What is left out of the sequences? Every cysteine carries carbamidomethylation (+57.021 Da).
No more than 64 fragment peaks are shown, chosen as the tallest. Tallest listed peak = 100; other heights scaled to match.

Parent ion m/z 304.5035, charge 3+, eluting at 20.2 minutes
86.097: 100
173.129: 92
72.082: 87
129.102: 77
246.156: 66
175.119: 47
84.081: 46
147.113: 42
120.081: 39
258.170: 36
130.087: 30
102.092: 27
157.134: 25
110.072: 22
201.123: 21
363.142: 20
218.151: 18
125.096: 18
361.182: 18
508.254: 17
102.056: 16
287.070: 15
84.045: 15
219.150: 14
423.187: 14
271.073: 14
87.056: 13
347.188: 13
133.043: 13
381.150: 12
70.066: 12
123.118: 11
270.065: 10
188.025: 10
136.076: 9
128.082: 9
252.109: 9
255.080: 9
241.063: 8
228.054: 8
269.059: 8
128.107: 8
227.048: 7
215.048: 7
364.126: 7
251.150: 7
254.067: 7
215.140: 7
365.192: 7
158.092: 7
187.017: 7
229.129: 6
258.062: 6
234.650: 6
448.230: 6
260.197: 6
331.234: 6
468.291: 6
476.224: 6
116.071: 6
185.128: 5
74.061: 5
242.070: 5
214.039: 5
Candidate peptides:
* SLENHIAK (0.98)
Precursor error: +1.6 ppm; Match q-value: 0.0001; Stretches of unproven order: S1-L2, E3-N4
Peaks accounted for: 147.113: y1; 74.061: y1++; 218.151: y2; 331.234: y3; 468.291: y4; 234.650: y4++; 201.123: b2; 129.102: y1-H2O; 130.087: y1-NH3; 347.188: y6-H2O++; 173.129: a2; 363.142: internal ENH-H2O; 365.192: internal NHI; 381.150: internal ENH; 84.045: immonium E-H2O; 84.081: immonium K-NH3; 86.097: immonium L/I; 87.056: immonium N; 102.056: immonium E; 110.072: immonium H

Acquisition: Species listed for the study: Caenorhabditis elegans and Homo sapiens. Digestion protease: trypsin. Instrument and fragmentation method: Q Exactive HF, HCD.